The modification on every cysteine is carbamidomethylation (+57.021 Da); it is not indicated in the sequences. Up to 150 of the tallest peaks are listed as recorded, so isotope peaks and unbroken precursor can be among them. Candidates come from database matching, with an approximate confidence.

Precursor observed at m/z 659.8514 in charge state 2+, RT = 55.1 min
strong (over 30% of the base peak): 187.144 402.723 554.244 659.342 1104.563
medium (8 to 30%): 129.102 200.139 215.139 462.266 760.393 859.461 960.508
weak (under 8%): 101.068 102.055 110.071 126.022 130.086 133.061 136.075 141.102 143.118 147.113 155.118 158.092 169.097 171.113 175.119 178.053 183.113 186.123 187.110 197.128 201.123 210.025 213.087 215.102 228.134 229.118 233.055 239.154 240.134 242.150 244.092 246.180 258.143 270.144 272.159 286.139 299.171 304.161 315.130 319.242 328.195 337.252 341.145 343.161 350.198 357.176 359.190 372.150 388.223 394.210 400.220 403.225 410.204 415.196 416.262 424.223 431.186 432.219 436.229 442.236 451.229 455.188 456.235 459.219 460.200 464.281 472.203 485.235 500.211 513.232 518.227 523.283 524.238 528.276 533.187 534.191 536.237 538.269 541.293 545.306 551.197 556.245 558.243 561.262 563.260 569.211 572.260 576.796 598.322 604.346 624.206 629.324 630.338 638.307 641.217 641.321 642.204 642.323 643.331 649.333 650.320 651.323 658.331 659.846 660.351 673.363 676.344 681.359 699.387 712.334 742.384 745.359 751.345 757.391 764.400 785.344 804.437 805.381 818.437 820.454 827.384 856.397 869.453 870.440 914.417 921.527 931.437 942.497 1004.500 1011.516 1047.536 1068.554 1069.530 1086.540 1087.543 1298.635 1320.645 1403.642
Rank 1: TLGSTVSQLQER
Confidence: 0.99
Formula: C54H95N17O21
Mass error: -0.5 ppm
Bonds covered: 10 of 11
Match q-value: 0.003
Taxon: Mus musculus
Measured neutral mass: 1317.688 Da
Specificity: one end was not made by the enzyme
Order taken from the database: T1-L2
Marked peaks: 1104.563 y10 | 187.144 a2 | 760.393 y6 | 859.461 y7 | 215.139 b2 | 960.508 y8 | 175.119 y1 | 1047.536 y9 | 673.363 y5 | 545.306 y4 | 432.219 y3 | 272.159 b3 | 942.497 y8-H2O | 659.846 prec 2+ | 304.161 y2 | 158.092 y1-NH3 | 258.143 int(LGS) | 541.293 b6-H2O | 415.196 y3-NH3 | 197.128 b2-H2O | 359.190 b4 | 240.134 int(LGS-H2O) | 528.276 y4-NH3 | 742.384 y6-H2O | 102.055 E immonium

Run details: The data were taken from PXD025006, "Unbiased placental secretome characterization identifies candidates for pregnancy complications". The sample originates from Mus musculus. Digestion protease: trypsin. The peptides were measured on Q Exactive.